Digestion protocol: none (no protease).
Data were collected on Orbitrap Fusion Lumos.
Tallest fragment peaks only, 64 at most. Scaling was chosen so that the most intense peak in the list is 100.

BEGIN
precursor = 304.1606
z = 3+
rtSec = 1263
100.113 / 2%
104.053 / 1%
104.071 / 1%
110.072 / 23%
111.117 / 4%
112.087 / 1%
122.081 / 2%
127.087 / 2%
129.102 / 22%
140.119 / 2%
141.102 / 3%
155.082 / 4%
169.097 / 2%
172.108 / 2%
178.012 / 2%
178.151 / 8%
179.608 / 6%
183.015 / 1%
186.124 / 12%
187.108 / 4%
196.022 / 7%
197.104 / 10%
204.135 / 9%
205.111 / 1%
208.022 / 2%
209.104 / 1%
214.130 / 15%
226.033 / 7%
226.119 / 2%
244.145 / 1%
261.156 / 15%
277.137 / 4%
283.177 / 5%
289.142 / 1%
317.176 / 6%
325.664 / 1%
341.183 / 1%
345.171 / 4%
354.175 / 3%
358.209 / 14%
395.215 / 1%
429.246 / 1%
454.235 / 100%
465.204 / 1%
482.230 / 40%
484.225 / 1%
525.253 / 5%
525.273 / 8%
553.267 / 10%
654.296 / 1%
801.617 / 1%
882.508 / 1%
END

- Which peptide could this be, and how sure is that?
  GRMHAPGKG - 99%

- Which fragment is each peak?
  - 104.053: immonium M
- 110.072: immonium H
- 112.087: immonium R-NH3
- 127.087: internal PG-CO
- 141.102: internal AP-CO
- 155.082: internal PG
- 169.097: internal AP
- 179.608: y4++
- 186.124: y2-H2O
- 187.108: y2-NH3
- 197.104: b2-NH3
- 204.135: y2
- 209.104: internal HA
- 214.130: b2
- 226.119: internal APG
- 261.156: y3
- 277.137: b5++
- 283.177: internal PGK
- 317.176: a3
- 325.664: b6++
- 341.183: y4-NH3
- 345.171: b3
- 354.175: b7++
- 358.209: y4
- 429.246: y5
- 454.235: a4
- 465.204: b4-NH3
- 482.230: b4
- 525.273: a5
- 553.267: b5

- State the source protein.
  Small ribosomal subunit protein uS15 (RPS13, P62277), residues 2 to 10.